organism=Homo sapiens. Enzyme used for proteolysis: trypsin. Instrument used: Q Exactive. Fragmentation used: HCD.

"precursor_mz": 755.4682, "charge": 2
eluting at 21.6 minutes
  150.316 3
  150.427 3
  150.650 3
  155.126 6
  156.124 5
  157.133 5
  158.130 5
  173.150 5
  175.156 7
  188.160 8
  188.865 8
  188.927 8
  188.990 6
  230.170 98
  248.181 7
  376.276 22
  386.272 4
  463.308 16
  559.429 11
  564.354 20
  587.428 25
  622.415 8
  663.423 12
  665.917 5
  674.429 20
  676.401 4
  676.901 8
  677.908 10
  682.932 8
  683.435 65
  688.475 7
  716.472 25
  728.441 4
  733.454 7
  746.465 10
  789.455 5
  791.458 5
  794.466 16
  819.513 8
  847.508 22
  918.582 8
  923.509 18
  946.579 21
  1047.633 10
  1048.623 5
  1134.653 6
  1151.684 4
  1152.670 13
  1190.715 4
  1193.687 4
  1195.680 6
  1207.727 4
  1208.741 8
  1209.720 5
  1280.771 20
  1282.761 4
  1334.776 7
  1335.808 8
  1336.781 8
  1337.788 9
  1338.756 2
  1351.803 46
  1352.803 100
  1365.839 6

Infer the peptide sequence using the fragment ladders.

Taking the precursor at m/z 755.4682 with its charge of 2+, we get a neutral mass of 1508.922 Da.

From the C-terminus, the y series, with water plus one proton (19.018) as its origin:
y1 376.276: +357.258 = K(+229.16)
y2 463.308: +87.032 = S
y3 564.354: +101.046 = T
y4 663.423: +99.069 = V
y5 794.466: +131.043 = M
y6 923.509: +129.043 = E
Subtracting the last y ion from MH+: 586.42 = K(+229.16) with the terminal +229.16

Reading from the N-terminal end, the b series starts at a proton (1.007):
b1 587.428: +586.421 = K(+229.16) with the terminal +229.16
b2 716.472: +129.044 = E
b3 847.508: +131.036 = M
b4 946.579: +99.071 = V
b5 1047.633: +101.054 = T
b6 1134.653: +87.020 = S
MH+ less water exceeds the last b ion by 357.27, corresponding to K(+229.16)

This spectrum was matched to [+229.1629]-K[+229.1629]EMVTSK[+229.1629], which has a computed mass of 1508.920 Da.

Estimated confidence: high, 99%
Fragment annotation: cleaved tag 230.170; y1 376.276; y2 463.308; a1 559.429; y3 564.354; b1 587.428; y4 663.423; a2 688.475; b2 716.472; precursor-18^2+ 746.465; y5 794.466; a3 819.513; b3 847.508; a4 918.582; y6 923.509; b4 946.579; b5 1047.633; b6 1134.653